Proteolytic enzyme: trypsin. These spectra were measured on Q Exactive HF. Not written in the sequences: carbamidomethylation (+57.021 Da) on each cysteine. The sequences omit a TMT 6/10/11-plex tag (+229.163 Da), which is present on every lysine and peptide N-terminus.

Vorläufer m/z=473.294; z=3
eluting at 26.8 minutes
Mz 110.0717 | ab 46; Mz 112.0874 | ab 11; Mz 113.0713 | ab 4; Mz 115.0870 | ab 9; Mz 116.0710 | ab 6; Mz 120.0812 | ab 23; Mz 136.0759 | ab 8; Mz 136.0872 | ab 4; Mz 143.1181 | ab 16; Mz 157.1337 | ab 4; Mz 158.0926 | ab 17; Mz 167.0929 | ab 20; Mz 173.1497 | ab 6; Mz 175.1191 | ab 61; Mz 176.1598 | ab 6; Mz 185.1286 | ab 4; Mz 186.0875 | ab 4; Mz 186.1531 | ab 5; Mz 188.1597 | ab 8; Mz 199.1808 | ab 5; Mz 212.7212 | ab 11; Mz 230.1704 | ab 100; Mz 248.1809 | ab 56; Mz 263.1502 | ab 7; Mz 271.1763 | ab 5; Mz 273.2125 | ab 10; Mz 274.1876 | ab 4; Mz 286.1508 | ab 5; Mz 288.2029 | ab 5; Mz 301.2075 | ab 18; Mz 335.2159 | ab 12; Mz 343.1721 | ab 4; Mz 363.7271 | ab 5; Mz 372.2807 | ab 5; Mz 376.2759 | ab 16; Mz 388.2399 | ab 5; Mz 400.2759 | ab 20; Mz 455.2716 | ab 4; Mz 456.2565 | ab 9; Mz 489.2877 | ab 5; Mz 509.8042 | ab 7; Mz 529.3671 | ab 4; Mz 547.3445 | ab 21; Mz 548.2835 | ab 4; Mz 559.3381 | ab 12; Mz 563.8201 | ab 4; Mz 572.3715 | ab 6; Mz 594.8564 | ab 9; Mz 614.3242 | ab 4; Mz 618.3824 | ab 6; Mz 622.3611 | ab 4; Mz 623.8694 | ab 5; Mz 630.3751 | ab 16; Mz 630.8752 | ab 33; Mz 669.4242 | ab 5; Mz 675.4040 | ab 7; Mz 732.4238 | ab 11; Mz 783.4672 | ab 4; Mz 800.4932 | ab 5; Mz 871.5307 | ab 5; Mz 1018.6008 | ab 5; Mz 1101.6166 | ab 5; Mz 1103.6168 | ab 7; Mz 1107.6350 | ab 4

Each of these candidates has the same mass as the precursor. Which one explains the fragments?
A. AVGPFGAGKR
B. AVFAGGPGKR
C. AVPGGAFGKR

Selected: B, AVFAGGPGKR.

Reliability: 0.99
Annotation:
* 175.1191 = y1
* 800.4932 = y6
* 871.5307 = y7
* 1018.6008 = y8
* 509.8042 = y8^2+
* 559.3381 = y9^2+
* 301.2075 = b1
* 400.2759 = b2
* 547.3445 = b3
* 618.3824 = b4
* 675.4040 = b5
* 732.4238 = b6
* 158.0926 = y1-NH3
* 572.3715 = y3-NH3
* 669.4242 = y4-NH3
* 335.2159 = y4-NH3^2+
* 363.7271 = y5-NH3^2+
* 783.4672 = y6-NH3
* 273.2125 = a1
* 372.2807 = a2
* 186.0875 = internal AGG
* 112.0874 = Imm-R-NH3
* 120.0812 = Imm-F
* 230.1704 = whole tag